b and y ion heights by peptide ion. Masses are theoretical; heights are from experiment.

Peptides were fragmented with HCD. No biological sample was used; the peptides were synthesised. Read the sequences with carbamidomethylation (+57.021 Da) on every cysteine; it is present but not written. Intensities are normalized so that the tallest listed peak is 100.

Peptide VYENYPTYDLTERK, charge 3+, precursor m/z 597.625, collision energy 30
147.113  5 y1
263.139  27 b2
267.156  1 y4(2+)
303.214  7 y2
323.698  3 y5(2+)
381.211  1 y6(2+)
392.182  5 b3
432.257  5 y3
462.743  5 y7(2+)
506.225  3 b4
513.267  5 y8(2+)
533.304  14 y4
561.793  100 y9(2+)
643.325  33 y10(2+)
646.388  17 y5
669.288  6 b5
700.346  21 y11(2+)
761.415  22 y6
764.868  44 y12(2+)
846.399  26 y13(2+)
924.479  20 y7
1025.526  17 y8
1122.579  82 y9
1285.642  3 y10
1399.685  1 y11

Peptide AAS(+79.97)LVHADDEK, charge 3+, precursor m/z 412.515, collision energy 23
143.081  49 b2
147.113  17 y1
276.155  82 y2
310.080  5 b3
330.149  8 b6(2+)
357.656  18 y6(2+)
391.182  8 y3
407.190  23 y7(2+)
463.733  15 y8(2+)
480.695  20 b9(2+)
506.209  8 y4
547.232  100 y9(2+)
577.246  28 y5
582.750  35 y10(2+)
714.305  34 y6
813.374  7 y7

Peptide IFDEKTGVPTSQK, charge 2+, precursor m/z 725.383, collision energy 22
147.113  8 y1
261.160  13 b2
275.171  3 y2
362.203  8 y3
376.187  16 b3
463.251  3 y4
473.272  3 y9(2+)
505.229  20 b4
537.793  29 y10(2+)
560.304  100 y5
595.307  44 y11(2+)
633.324  15 b5
652.330  2 b12(2+)
659.372  6 y6
668.841  37 y12(2+)
716.394  94 y7
734.372  20 b6
791.393  5 b7
817.441  50 y8
890.462  61 b8
945.536  16 y9
1074.579  9 y10
1088.562  2 b10
1175.594  3 b11
1189.606  13 y11
1303.653  5 b12

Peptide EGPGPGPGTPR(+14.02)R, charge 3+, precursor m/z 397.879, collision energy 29
175.119  5 y1
187.071  1 b2
300.682  1 y5(2+)
349.209  23 y6(2+)
377.720  29 y7(2+)
426.246  100 y8(2+)
442.288  2 y3
454.757  91 y9(2+)
503.283  15 y10(2+)
531.794  6 y11(2+)
697.410  1 y6
754.432  2 y7

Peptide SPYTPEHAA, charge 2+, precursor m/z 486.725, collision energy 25
161.092  7 y2
185.092  42 b2
262.627  5 y5(2+)
298.151  12 y3
348.155  21 b3
394.682  10 y7(2+)
406.682  26 b7(2+)
427.194  3 y4
442.201  24 b8(2+)
443.209  85 y8(2+)
449.203  28 b4
524.246  100 y5
625.294  64 y6
675.298  5 b6
788.357  61 y7
812.357  5 b7
885.410  2 y8

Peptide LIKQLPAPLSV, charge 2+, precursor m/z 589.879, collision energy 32
118.086  16 y1
205.118  100 y2
227.175  47 b2
318.202  8 y3
347.237  8 b6(2+)
355.270  5 b3
382.755  9 b7(2+)
415.255  97 y4
431.281  40 b8(2+)
483.329  30 b4
486.292  11 y5
487.823  4 b9(2+)
531.340  3 b10(2+)
583.345  47 y6
596.413  46 b5
693.466  13 b6
696.429  6 y7
764.503  70 b7
824.488  2 y8
861.556  7 b8
974.640  20 b9
1061.672  2 b10

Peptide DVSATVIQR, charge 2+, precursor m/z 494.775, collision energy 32
175.119  8 y1
215.103  21 b2
302.135  5 b3
303.178  5 y2
416.262  17 y3
474.219  1 b5
515.330  16 y4
616.378  36 y5
687.415  22 y6
774.447  100 y7

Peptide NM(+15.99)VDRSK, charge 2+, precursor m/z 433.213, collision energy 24
147.113  6 y1
234.145  3 y2
262.086  58 b2
302.674  2 y5(2+)
360.161  1 b6(2+)
361.154  8 b3
376.192  45 y6(2+)
390.246  20 y3
476.181  8 b4
505.273  38 y4
604.341  100 y5
632.282  5 b5
719.314  5 b6
751.377  5 y6

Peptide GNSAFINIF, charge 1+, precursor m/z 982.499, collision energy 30
259.104  36 b3
279.170  32 y2
330.141  58 b4
477.209  100 b5
590.293  55 b6
704.336  35 b7
817.420  39 b8

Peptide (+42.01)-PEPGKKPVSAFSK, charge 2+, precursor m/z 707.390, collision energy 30
147.113  14 y1
234.145  37 y2
269.113  16 b2
366.166  2 b3
381.213  16 y3
423.187  1 b4
452.250  6 y4
496.300  2 y9(2+)
524.811  3 y10(2+)
539.282  12 y5
573.338  100 y11(2+)
634.338  1 b12(2+)
638.351  2 y6
679.377  7 b6
735.404  50 y7
863.499  16 y8
875.499  1 b8
991.594  3 y9
1033.568  2 b10
1048.615  6 y10
1145.668  22 y11
1180.636  3 b11
1274.710  3 y12

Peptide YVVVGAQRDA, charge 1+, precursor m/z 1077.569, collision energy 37
263.139  100 b2
361.183  6 y3
362.207  39 b3
489.242  6 y4
617.300  6 y6
873.494  8 b8
988.521  11 b9